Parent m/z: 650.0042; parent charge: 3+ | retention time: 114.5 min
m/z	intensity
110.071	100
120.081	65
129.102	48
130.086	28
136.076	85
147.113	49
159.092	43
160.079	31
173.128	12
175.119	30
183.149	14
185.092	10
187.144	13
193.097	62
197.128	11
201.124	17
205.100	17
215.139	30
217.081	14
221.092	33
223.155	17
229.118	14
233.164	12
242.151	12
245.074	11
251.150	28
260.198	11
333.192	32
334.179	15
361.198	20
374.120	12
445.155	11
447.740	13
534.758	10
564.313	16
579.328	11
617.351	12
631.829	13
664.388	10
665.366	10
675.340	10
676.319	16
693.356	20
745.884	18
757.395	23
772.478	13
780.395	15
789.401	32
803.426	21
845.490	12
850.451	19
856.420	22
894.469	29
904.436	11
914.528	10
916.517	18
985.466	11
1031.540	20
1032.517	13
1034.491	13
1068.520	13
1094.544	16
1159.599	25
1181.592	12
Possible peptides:
* GYLTPSSAQEHLFAIWK [0.90]
Chemical formula: C92H134N22O25
Share of listed intensity explained: 51%
Backbone bonds with an ion: 7 of 16
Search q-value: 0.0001
Taxon: Mus musculus
Order not fixed by the main ion series: G1-Y2, P5-E10, H11-L12, F13-I15
Matched peaks:
110.071	100	imm. H
120.081	65	imm. F
129.102	48	y1-H2O
130.086	28	y1-NH3
136.076	85	imm. Y
147.113	49	y1
159.092	43	imm. W
160.079	31	?
173.128	12	?
175.119	30	?
183.149	14	?
185.092	10	internal PS
187.144	13	internal LT-CO
193.097	62	a2
197.128	11	internal LT-H2O
201.124	17	?
205.100	17	?
215.139	30	internal LT
217.081	14	?
221.092	33	b2
223.155	17	internal HL-CO
229.118	14	?
233.164	12	?
242.151	12	?
245.074	11	?
251.150	28	internal HL
260.198	11	?
333.192	32	y2
334.179	15	b3
361.198	20	?
374.120	12	?
445.155	11	?
447.740	13	?
534.758	10	?
564.313	16	?
579.328	11	?
617.351	12	?
631.829	13	?
664.388	10	y5
665.366	10	?
675.340	10	?
676.319	16	?
693.356	20	?
745.884	18	?
757.395	23	y13++
772.478	13	?
780.395	15	?
789.401	32	?
803.426	21	?
845.490	12	?
850.451	19	?
856.420	22	?
894.469	29	?
904.436	11	?
914.528	10	y7
916.517	18	?
985.466	11	?
1031.540	20	?
1032.517	13	?
1034.491	13	b10
1068.520	13	?
1094.544	16	?
1159.599	25	?
1181.592	12	?

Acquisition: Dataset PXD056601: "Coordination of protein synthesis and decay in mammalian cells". Sample origin: Mus musculus. Protease for the digest: trypsin. Fragmentation: HCD; instrument: Orbitrap Exploris 480.